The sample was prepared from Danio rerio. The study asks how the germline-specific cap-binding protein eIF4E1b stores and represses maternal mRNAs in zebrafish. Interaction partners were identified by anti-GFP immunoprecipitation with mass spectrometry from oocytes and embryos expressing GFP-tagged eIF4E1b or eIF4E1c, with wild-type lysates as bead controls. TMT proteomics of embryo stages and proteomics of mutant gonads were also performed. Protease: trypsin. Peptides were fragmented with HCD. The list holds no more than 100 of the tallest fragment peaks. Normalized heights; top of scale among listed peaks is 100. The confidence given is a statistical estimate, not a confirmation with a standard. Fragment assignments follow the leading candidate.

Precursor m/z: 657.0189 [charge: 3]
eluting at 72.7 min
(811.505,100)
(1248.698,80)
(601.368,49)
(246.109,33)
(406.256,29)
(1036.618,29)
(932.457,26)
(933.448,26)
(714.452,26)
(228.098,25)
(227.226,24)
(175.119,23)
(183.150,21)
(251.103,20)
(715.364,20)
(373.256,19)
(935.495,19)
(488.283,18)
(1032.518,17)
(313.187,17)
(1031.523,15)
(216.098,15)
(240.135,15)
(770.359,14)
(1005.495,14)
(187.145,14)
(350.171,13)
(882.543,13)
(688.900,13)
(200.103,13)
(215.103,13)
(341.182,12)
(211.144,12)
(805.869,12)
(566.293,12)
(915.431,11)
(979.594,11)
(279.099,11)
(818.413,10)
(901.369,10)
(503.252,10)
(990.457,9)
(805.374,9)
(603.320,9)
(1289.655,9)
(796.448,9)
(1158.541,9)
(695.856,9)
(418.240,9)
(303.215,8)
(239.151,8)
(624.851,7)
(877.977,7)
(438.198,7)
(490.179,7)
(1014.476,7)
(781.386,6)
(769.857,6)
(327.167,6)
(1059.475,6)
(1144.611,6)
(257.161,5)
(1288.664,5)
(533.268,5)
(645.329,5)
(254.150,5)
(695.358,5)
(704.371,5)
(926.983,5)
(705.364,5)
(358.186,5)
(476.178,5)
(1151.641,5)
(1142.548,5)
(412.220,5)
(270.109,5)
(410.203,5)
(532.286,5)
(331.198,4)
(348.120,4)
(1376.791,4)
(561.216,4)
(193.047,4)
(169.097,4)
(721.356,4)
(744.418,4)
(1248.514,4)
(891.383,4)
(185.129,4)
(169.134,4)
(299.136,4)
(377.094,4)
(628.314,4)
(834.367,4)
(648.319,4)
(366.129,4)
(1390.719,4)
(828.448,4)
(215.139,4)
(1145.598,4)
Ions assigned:
y1+	175.119
y3+	373.256
y4+	488.283
y5+	601.368
y6+	714.452
y7+	811.505
y7++	406.256
y8+	882.543
y9+	979.594
y10+	1036.618
y11+	1151.641
y12+	1248.698
y12++	624.851
y13+	1376.791
y13++	688.900
y15++	796.448
y16++	877.977
y17++	935.495
b2+	215.103
b6+	721.356
b7+	818.413
b9+	990.457
b11+	1158.541
y2-NH3+	257.161
y14-NH3++	744.418
y17-NH3++	926.983
b8-H2O+	915.431
a3+	350.171
int PA	169.097
int PI-CO	183.150
int PI	211.144
int SQ	216.098
int YS	251.103
int PDG	270.109
int N[Deamidated]Y	279.099
int KPD	341.182
int N[Deamidated]YS-H2O	348.120
int N[Deamidated]YS	366.129
int PDGPA	438.198
Peptide: VN[Deamidated]YSQKPDGPAPIIDVVR
Confidence: 0.99
Formula: C88H141N23O28
Theoretical neutral mass: 1968.0316 Da
Explained intensity: 55%
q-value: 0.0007
Source protein: Large ribosomal subunit protein uL15 (rpl27a, Q6P2M0)
Location: 88-105
Organism: Danio rerio
Precursor neutral mass: 1968.035 Da